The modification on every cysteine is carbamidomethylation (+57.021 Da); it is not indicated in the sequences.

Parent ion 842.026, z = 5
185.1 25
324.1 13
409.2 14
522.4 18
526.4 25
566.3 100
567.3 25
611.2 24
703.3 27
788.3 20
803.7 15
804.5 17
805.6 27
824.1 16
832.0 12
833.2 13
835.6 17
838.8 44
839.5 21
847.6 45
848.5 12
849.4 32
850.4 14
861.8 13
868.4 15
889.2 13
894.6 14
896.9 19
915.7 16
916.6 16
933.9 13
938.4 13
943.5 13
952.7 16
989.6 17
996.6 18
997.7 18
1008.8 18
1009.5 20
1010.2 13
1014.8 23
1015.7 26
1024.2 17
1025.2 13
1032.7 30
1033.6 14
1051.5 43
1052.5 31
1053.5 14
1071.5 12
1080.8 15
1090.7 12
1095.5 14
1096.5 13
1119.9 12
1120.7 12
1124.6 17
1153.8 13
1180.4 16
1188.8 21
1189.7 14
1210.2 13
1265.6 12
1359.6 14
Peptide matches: {"LASHLNNVFVQQGHDQSSTLAQHSVELTLPNHHPFHR(+10)": "confident"}
Modified residues: a heavy SILAC label on R37; Explained intensity: 44%; Bond coverage: 15 of 36; Source protein: Exocyst complex component 1 (EXOC1, Q9NV70); Position in protein: 347-383
Assignments:
ion	m/z
y4	566.3
y5 +H	703.3
y8 +PNH	1051.5
y8(2+)	526.4
y10 +TL	1265.6
y14(2+)	847.6
y17(2+) +AQH	1015.7
b4	409.2
b5 +L	522.4
b8 +NNV	849.4
b9 +F	996.6
b10 +V	1095.5
b17(2+)	938.4
b19(2+) +ST	1032.7
b21(2+) +LA	1124.6
b22(2+) +Q	1188.8
y1 or b2	185.1
y4 isotope	567.3
b8 isotope	850.4
y8 isotope	1052.5

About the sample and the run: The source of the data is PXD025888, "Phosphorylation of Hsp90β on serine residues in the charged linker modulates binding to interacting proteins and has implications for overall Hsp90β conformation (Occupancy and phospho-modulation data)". The biological source of the sample is Homo sapiens. The spectra were recorded on Orbitrap Fusion. Fragment m/z values are accurate only to about 0.5.